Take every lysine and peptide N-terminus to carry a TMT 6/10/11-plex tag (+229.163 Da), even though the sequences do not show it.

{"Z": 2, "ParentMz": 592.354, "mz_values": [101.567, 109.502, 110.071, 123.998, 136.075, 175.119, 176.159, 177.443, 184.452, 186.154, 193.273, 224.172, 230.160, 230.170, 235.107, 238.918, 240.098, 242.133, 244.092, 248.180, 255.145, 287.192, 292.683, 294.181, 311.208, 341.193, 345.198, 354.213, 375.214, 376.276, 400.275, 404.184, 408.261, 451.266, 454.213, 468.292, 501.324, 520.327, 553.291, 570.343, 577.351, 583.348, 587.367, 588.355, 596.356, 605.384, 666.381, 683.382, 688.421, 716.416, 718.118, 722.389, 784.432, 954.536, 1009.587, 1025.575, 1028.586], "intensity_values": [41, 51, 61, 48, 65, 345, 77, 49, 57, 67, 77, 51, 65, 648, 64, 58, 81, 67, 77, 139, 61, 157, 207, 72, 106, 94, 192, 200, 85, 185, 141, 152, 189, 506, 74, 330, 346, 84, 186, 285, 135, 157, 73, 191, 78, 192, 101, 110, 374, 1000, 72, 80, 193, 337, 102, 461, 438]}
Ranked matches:
1) GLTSQPPVR	very high, 99%
PTMs: only the fixed ones | Molecular formula: C49[13C]4H91N14[15N]O15 | Calculated monoisotopic mass: 1182.6924 Da | Matched intensity: 53% | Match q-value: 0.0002 | Neutral mass: 1182.693 Da
Annotated peaks: 175.119 (y1); 230.170 (whole tag); 287.192 (b1); 294.181 (int. PPV); 354.213 (y3-NH3); 400.275 (b2); 451.266 (y4-NH3); 468.292 (y4); 501.324 (b3); 570.343 (b4-H2O); 583.348 (p-H2O(2+)); 588.355 (b4); 596.356 (y5); 683.382 (y6); 688.421 (a5); 716.416 (b5); 784.432 (y7); 1009.587 (b8)

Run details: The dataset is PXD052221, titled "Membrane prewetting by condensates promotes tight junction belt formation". Taxonomy: Canis lupus familiaris. Recorded for this sample: strain: MDCK-II. The peptides result from digestion with trypsin. Instrument: Orbitrap Fusion Lumos.